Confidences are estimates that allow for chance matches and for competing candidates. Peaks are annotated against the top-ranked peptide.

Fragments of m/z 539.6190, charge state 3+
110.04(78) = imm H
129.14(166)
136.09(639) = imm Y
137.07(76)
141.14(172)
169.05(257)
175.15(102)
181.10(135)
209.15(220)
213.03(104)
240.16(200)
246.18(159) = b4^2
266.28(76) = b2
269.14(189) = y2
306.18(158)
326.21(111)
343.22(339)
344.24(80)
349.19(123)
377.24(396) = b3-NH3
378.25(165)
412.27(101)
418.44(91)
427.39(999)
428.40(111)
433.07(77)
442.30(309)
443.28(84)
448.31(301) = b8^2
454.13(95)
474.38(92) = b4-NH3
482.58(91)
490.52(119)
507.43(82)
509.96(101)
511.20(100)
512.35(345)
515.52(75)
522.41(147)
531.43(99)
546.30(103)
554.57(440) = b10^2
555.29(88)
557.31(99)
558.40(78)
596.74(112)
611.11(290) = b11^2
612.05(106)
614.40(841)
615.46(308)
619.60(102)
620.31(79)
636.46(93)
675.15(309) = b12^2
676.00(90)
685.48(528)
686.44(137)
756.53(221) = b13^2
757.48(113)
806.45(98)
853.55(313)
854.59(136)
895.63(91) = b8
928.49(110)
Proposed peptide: KHKPYIGAPDLQYS 0.99
PTMs: none
Mass error: -0.4 ppm
Cleavages seen: 7 of 13
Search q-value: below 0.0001
Protein match: Uncharacterized protein (TGME49_223040, S8FBB2)
Position in protein: 226-239
Neutral mass: 1615.835 Da
Order not fixed by the main ion series: K1-H2, K3-P4, Y5-A8, P9-D10

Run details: Source organism: Toxoplasma gondii. Enzyme: trypsin. Which instrument? Orbitrap Eclipse. Fragments were measured at unit resolution, so match them within 0.5 m/z.